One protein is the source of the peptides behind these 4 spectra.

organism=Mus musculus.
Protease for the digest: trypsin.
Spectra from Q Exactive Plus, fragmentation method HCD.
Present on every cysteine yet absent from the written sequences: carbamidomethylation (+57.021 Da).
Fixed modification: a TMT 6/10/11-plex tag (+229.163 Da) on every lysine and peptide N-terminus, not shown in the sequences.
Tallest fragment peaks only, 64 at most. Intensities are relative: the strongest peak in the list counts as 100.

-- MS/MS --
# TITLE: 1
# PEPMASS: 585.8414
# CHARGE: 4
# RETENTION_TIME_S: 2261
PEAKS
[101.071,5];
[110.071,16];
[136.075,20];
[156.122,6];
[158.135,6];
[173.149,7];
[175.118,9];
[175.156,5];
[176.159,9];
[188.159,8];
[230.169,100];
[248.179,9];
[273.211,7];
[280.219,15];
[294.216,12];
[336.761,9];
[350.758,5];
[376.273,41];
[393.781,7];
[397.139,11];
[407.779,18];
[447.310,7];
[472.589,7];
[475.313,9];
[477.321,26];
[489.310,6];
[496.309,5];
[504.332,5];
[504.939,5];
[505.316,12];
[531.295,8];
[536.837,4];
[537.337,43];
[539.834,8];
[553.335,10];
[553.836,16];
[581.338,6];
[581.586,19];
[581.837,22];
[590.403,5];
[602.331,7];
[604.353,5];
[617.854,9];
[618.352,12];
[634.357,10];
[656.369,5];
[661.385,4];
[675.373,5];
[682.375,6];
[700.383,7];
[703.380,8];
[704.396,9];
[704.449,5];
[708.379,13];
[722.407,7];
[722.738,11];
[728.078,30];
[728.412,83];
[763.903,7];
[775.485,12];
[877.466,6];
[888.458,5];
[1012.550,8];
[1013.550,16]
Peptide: KLNYEENKEEK
Confidence in the match: 0.99
Alternatives: none in contention
Annotated peaks:
y1+ 376.273
y2+ 505.316
y3+ 634.357
y4++ 496.309
y5++ 553.335
y6++ 617.854
y7++ 682.375
y8++ 763.903
y10++ 877.466
b1++ 294.216
b2++ 350.758
b3++ 407.779
b4++ 489.310
b5++ 553.836
b6++ 618.352
b7++ 675.373
precursor-H2O++++ 581.338
precursor-NH3++++ 581.586
imm. Y 136.075
whole tag 230.169
precursor-NH3++++ M+1 581.837

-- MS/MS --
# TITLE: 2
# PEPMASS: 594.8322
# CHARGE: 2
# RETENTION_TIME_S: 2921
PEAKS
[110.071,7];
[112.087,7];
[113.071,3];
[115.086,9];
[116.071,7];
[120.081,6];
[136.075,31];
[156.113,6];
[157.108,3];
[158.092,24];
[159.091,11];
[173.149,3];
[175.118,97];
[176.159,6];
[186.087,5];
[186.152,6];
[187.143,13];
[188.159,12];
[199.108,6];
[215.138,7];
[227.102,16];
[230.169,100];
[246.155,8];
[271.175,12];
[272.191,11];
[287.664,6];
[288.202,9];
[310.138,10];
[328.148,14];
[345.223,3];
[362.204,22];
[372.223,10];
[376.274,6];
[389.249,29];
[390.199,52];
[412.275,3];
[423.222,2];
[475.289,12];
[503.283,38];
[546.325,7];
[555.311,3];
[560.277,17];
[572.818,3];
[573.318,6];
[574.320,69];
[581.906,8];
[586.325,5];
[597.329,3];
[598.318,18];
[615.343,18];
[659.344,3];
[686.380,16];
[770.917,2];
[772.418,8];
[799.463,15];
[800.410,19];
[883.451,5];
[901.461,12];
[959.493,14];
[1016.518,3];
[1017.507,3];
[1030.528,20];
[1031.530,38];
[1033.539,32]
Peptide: CIAPETLR
Confidence in the match: 0.99
Alternatives: none in contention
Annotated peaks:
y1+ 175.118
y2+ 288.202
y3+ 389.249
y5+ 615.343
y6+ 686.380
y7+ 799.463
b1+ 390.199
b2+ 503.283
b3+ 574.320
b5+ 800.410
b6+ 901.461
y1-H2O+ 157.108
y1-NH3+ 158.092
y2-NH3+ 271.175
y3-NH3+ 372.223
y5-H2O+ 597.329
y5-NH3+ 598.318
b6-H2O+ 883.451
a1+ 362.204
a2+ 475.289
a3+ 546.325
a5+ 772.418
int. TL-CO 187.143
int. PE-CO 199.108
int. TL 215.138
int. PE 227.102
int. PET-H2O 310.138
int. PET 328.148
imm. R-NH3 112.087
whole tag 230.169

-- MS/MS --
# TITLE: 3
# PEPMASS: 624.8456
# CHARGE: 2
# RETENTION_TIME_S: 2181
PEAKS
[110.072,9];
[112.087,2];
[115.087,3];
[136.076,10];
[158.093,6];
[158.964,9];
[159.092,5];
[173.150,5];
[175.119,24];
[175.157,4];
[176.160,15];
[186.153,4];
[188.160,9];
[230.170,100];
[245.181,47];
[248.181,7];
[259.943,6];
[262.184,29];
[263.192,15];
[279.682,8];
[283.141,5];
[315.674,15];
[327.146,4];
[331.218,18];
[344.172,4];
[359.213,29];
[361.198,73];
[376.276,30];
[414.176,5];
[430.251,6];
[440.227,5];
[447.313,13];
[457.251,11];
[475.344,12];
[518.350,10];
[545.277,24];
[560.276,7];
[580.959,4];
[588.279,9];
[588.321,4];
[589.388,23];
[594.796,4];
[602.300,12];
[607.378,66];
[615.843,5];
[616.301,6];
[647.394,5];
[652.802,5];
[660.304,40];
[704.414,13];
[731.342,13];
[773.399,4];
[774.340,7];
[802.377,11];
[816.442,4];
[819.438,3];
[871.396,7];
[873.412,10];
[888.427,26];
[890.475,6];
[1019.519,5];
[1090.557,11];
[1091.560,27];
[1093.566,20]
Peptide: EADDAAAK
Confidence in the match: 0.99
Alternatives: none in contention
Annotated peaks:
y1+ 376.276
y2+ 447.313
y3+ 518.350
y4+ 589.388
y5+ 704.414
y6+ 819.438
y7+ 890.475
b1+ 359.213
b2+ 430.251
b3+ 545.277
b4+ 660.304
b5+ 731.342
b6+ 802.377
b7+ 873.412
a1+ 331.218
precursor-H2O++ 615.843
whole tag 230.170

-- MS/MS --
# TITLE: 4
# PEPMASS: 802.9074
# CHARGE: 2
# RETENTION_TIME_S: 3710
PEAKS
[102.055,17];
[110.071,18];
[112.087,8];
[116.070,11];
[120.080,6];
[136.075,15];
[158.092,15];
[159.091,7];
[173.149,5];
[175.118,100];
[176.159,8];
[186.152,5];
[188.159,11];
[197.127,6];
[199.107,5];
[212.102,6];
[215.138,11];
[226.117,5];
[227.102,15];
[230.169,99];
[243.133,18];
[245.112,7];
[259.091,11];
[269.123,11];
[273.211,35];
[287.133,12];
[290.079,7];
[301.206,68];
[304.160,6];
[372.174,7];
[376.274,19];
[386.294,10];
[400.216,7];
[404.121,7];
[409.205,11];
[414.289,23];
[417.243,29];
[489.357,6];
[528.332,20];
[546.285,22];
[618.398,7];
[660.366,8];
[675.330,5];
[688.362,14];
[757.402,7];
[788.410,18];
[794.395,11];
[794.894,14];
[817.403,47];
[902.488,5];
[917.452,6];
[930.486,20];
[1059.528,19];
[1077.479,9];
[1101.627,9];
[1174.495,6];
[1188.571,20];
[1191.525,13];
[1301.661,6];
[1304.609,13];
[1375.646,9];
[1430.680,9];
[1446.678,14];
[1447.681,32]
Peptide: ALNCEIEELER
Confidence in the match: 0.99
Alternatives: none in contention
Annotated peaks:
y1+ 175.118
y2+ 304.160
y3+ 417.243
y4+ 546.285
y5+ 675.330
y6+ 788.410
y7+ 917.452
y8+ 1077.479
y9+ 1191.525
y10+ 1304.609
b1+ 301.206
b2+ 414.289
b3+ 528.332
b4+ 688.362
b5+ 817.403
b6+ 930.486
b7+ 1059.528
b8+ 1188.571
b9+ 1301.661
y1-NH3+ 158.092
y2-NH3+ 287.133
y3-NH3+ 400.216
y9-NH3+ 1174.495
a1+ 273.211
a2+ 386.294
a4+ 660.366
a6+ 902.488
precursor-NH3++ 794.395
int. EI-CO 215.138
int. EI 243.133
int. EE 259.091
int. CE 290.079
int. EIE 372.174
int. NCE 404.121
imm. E 102.055
imm. R-NH3 112.087
whole tag 230.169
precursor-NH3++ M+1 794.894

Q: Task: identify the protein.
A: Structural maintenance of chromosomes protein 2 (Smc2, Q8CG48).

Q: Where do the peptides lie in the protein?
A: ALNCEIEELER (276-286), KLNYEENKEEK (467-477), CIAPETLR (585-592), EADDAAAK (923-930).

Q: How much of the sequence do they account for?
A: They account for 38 of the protein's 1191 residues (3%).